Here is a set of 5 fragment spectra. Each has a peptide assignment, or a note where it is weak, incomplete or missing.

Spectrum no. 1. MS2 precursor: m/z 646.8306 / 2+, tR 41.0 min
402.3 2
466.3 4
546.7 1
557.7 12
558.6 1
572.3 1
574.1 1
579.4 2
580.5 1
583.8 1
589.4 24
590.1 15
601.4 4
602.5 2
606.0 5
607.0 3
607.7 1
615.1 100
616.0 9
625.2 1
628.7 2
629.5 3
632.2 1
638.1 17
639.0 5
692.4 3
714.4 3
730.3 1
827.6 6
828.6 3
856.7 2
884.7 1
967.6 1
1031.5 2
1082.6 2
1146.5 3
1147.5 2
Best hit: DRISELLGM[Oxidation]DK
Confidence: 99%
Alternatives: -
Intensity explained: 28%
Observed mass: 1291.647 Da
Order not fixed by the main ion series: R2-E5, G8-D10
Peak labels:
ion	m/z
y4	466.3
y6	692.4
y10²⁺	589.4
b5	601.4
b6	714.4
b7	827.6
b10	1146.5
precursor-H2O²⁺	638.1
b5 M+1	602.5
b7 M+1	828.6
b10 M+1	1147.5

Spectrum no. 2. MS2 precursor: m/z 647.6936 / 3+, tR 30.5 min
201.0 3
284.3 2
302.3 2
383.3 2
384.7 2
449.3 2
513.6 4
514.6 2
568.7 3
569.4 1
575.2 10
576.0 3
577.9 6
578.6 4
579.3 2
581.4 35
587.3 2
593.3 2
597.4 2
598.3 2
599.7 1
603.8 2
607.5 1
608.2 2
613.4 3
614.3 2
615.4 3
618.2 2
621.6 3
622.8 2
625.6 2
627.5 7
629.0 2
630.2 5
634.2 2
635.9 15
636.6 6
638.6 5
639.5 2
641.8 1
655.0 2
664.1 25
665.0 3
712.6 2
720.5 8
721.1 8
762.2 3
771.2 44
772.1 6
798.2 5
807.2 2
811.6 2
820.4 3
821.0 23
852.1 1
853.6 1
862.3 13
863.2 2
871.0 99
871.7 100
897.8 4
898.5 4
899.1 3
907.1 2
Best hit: TVTVTLGDEKGKVHESIK
Confidence: 99%
Alternatives: -
Intensity explained: 48%
Observed mass: 1940.059 Da
Order not fixed by the main ion series: T1-V2, G7-D8, E9-V13, H14-E15, S16-K18
Peak labels:
ion	m/z
y5	613.4
y10²⁺	577.9
y12²⁺	664.1
y13²⁺	720.5
y14²⁺	771.2
y16²⁺	871.0
y16³⁺	581.4
b2	201.0
b3	302.3
b15²⁺	798.2
y16-H2O³⁺	575.2
y16-H2O²⁺ or y16-NH3²⁺	862.3

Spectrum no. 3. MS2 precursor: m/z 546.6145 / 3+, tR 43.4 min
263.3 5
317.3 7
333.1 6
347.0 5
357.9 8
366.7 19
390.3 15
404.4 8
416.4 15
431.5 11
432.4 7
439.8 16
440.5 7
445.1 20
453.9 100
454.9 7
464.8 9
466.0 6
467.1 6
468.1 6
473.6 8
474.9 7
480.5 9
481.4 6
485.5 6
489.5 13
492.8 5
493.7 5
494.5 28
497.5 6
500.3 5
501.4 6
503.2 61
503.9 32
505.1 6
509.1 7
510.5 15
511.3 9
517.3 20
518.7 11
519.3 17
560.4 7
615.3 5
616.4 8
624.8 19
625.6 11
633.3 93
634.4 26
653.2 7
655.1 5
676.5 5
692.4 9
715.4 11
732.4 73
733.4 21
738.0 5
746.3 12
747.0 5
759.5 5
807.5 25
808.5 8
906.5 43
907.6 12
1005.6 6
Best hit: RQFIFDVVNEGGEK
Confidence: 99%
Alternatives: -
Intensity explained: 68%
Observed mass: 1636.822 Da
Order not fixed by the main ion series: R1-F5, G12-E13
Peak labels:
ion	m/z
y3	333.1
y4	390.3
y5	519.3
y6	633.3
y6²⁺	317.3
y7	732.4
y7²⁺	366.7
y8²⁺	416.4
b5	692.4
b6	807.5
b7	906.5
b7²⁺	453.9
b8	1005.6
b8²⁺	503.2
b9²⁺	560.4
b10²⁺	624.8
b13²⁺	746.3
y6-H2O	615.3
y7-NH3	715.4
y9-H2O²⁺	464.8
b8-H2O²⁺	494.5
a4	517.3
y6 M+1	634.4
y7 M+1	733.4
b6 M+1	808.5
b7 M+1	907.6

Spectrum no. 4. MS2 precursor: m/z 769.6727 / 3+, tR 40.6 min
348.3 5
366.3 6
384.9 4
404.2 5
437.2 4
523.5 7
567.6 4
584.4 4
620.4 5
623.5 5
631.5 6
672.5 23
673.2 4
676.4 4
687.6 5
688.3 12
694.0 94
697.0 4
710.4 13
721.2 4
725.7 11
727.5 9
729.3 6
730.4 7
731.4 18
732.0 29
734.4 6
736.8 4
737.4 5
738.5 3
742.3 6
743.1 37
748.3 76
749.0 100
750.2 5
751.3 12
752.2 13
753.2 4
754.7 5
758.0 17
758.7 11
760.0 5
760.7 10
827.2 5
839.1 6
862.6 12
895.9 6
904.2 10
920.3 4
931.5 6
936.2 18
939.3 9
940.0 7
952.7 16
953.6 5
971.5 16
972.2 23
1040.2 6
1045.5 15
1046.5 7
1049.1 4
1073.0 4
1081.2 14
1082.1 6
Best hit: DLHAM[Oxidation]AEMM[Oxidation]AENYHNIWAK
Confidence: 60%
Alternatives: DLHAM[Oxidation]AEM[Oxidation]MAENYHNIWAK (confidence 30%); DLHAMAEM[Oxidation]M[Oxidation]AENYHNIWAK (confidence 5%)
Observed mass: 2305.996 Da
Peak labels (first sequence):
ion	m/z
y3	404.2
y7	931.5
y11²⁺	697.0
y14²⁺	862.6
y15²⁺	936.2
y16²⁺	971.5
y17²⁺	1040.2
y17³⁺	694.0
y18³⁺	731.4
b3	366.3
b4	437.2
b5	584.4
b15²⁺	895.9
b16²⁺	952.7
b18²⁺	1081.2
y6-NH3	751.3
y8 or b17²⁺	1045.5

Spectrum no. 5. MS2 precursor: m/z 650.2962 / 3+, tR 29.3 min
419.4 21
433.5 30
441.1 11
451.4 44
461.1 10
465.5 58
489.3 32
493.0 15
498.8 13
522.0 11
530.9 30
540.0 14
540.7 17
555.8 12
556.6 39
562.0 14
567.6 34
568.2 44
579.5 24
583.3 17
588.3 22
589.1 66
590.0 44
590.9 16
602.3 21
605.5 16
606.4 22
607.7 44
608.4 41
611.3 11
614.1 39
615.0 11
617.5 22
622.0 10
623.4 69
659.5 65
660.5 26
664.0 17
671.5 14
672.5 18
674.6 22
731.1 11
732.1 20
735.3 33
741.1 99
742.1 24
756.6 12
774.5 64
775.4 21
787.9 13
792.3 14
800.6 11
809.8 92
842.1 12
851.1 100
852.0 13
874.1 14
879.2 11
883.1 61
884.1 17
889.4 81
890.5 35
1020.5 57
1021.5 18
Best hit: AIM[Oxidation]HHEGHMDDGLNLSR
Confidence: 99%
Alternatives: -
Intensity explained: 53%
Observed mass: 1947.867 Da
Order not fixed by the main ion series: A1-I2, L15-R17
Peak labels:
ion	m/z
y4	489.3
y5	602.3
y6	659.5
y7	774.5
y8	889.4
y9	1020.5
y11²⁺	607.7
y12²⁺	672.5
y13²⁺	741.1
y14²⁺	809.8
y15²⁺	883.1
y15³⁺	589.1
b5	606.4
b6	735.3
b7	792.3
b8²⁺	465.5
b9²⁺	530.9
b13²⁺	731.1
b14²⁺	787.9
y10²⁺ or b10-H2O²⁺	579.5
b5-H2O or b10²⁺	588.3
y6 M+1	660.5
y7 M+1	775.4
y8 M+1	890.5
y9 M+1	1021.5

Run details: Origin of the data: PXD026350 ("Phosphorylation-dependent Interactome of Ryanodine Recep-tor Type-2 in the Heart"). The biological material was derived from Mus musculus. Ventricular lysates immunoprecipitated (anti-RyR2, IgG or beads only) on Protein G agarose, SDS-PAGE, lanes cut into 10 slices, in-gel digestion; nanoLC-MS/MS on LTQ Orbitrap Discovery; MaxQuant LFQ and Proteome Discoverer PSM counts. Recorded for this sample: material: heart ventricle lysate; treatment: anti-RyR2 antibody. Proteins were digested with trypsin. The measurements used LTQ Orbitrap Discovery as the mass spectrometer and CID for fragmentation. MS2 resolution: low (0.5 m/z tolerance).